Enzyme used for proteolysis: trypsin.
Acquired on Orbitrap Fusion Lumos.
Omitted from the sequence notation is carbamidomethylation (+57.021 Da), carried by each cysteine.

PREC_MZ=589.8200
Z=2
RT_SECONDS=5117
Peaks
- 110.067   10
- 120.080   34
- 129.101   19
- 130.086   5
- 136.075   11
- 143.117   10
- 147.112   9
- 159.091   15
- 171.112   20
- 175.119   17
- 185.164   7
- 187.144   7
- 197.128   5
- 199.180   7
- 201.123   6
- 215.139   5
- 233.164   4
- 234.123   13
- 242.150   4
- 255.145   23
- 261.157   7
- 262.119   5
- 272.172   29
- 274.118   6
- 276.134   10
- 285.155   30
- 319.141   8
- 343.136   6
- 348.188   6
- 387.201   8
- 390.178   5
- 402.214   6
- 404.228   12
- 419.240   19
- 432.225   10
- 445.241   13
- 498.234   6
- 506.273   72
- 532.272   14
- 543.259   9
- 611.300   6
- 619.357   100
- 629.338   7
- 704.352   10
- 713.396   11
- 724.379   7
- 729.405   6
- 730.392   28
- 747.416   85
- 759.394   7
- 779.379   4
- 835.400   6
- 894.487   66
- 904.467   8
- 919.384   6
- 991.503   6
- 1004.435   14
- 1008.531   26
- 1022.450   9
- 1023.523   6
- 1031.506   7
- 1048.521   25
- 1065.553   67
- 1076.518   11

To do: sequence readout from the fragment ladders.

In neutral form, the 2+ precursor at m/z 589.8200 has a mass of 1177.625 Da.

For the y series, read from the C-terminus and start from water plus a proton (19.018):
y1 175.119: +156.101 = R
y2 272.172: +97.053 = P
y3 419.240: +147.068 = F
y4 506.273: +87.033 = S
y5 619.357: +113.084 = L/I
y6 747.416: +128.059 = Q
y7 894.487: +147.071 = F
y8 1008.531: +114.044 = N
y9 1065.553: +57.022 = G
Mass difference, last y ion to MH+: 113.08 = L/I

b fragments, read from the N-terminus, starting with one proton (1.007):
b2 171.112: +170.105 = a gap that may be A + V, or G + L/I (this step gives no order)
b3 285.155: +114.043 = N
b4 432.225: +147.070 = F

The matched sequence, LGNFQLSFPR, has a theoretical mass of 1177.624 Da. Note that the steps do not separate L from I.

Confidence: near certain
Interpreted peaks: Imm-F 120.08; a2 143.12; b2 171.11; y1 175.12; internal LS 201.12; internal NF-CO 234.12; internal QL 242.15; y2-NH3 255.15; internal NF 262.12; y2 272.17; internal FQ 276.13; b3 285.16; internal GNF 319.14; internal NFQ 390.18; y3-NH3 402.21; a4 404.23; y3 419.24; b4 432.23; y4 506.27; b5-NH3 543.26; y5 619.36; y6-H2O 729.41; y6-NH3 730.39; y6 747.42; y7 894.49; y8-NH3 991.50; y8 1008.53; y9-NH3 1048.52; y9 1065.55